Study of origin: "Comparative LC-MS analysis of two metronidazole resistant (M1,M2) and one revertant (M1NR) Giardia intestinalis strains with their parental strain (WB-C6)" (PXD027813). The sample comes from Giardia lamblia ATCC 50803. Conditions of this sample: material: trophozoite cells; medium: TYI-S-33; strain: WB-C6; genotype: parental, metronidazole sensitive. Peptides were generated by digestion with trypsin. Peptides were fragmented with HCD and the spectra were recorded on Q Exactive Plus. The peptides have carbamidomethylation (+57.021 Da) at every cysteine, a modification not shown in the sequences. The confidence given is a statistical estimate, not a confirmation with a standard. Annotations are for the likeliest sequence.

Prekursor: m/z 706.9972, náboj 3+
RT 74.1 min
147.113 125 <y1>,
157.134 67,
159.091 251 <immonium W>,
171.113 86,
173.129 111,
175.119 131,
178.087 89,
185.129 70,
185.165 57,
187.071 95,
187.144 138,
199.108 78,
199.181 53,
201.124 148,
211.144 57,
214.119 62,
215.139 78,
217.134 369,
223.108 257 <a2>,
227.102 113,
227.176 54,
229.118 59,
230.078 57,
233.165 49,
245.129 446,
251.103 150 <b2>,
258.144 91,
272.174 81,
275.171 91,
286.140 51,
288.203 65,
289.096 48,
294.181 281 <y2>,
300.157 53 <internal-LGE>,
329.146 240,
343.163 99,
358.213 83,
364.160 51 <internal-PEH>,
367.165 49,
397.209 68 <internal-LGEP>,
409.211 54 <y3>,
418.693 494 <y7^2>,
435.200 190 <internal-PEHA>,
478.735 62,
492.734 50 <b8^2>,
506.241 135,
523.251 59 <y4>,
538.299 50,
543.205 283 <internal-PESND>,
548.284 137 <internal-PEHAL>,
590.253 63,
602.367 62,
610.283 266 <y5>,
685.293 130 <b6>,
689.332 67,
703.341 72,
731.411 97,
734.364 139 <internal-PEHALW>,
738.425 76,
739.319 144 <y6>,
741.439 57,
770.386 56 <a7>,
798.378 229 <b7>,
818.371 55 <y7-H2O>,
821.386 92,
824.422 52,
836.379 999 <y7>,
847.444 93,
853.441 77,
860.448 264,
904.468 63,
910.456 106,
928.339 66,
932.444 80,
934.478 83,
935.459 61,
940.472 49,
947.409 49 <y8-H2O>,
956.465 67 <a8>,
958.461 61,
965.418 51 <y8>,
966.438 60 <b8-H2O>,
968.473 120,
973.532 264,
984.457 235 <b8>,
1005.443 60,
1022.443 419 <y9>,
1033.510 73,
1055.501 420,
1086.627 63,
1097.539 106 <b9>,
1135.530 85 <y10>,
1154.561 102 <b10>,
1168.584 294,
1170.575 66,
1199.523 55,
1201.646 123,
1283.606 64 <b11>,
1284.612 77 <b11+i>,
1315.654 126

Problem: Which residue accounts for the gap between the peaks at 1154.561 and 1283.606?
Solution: Gap 129.045: glutamate (E), residue mass 129.043.

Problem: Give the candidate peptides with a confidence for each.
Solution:
* YSPEHALWLGEPESNDFK	firm